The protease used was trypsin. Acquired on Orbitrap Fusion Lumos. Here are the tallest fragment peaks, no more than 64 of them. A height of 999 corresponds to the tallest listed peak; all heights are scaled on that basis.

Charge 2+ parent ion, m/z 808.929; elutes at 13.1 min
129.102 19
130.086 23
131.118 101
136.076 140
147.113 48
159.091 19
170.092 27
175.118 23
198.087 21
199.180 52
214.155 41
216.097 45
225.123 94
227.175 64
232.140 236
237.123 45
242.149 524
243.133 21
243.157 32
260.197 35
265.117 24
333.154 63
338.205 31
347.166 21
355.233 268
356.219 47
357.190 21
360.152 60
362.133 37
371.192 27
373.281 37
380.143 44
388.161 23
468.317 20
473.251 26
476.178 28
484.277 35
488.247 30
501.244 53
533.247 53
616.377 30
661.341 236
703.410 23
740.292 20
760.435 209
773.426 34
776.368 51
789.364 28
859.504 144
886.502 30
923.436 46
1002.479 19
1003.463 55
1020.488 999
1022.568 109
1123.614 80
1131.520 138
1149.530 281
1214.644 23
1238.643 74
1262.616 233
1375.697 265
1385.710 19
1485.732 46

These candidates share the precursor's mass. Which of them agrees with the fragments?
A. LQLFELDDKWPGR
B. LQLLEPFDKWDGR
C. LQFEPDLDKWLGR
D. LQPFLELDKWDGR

Answer: B

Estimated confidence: firm
Ions assigned: 175.118 y1, 232.140 y2, 347.166 y3, 533.247 y4, 661.341 y5, 776.368 y6, 923.436 y7, 1020.488 y8, 1149.530 y9, 1262.616 y10, 1375.697 y11, 242.149 b2, 355.233 b3, 468.317 b4, 1385.710 b11, 1002.479 y8-H2O, 1003.463 y8-NH3, 1131.520 y9-H2O, 225.123 b2-NH3, 338.205 b3-NH3, 214.155 a2, 199.180 int(LL-CO), 227.175 int(LL), 243.133 int(LE), 356.219 int(LLE), 360.152 int(PFD), 484.277 int(QLLE), 488.247 int(PFDK), 159.091 W immonium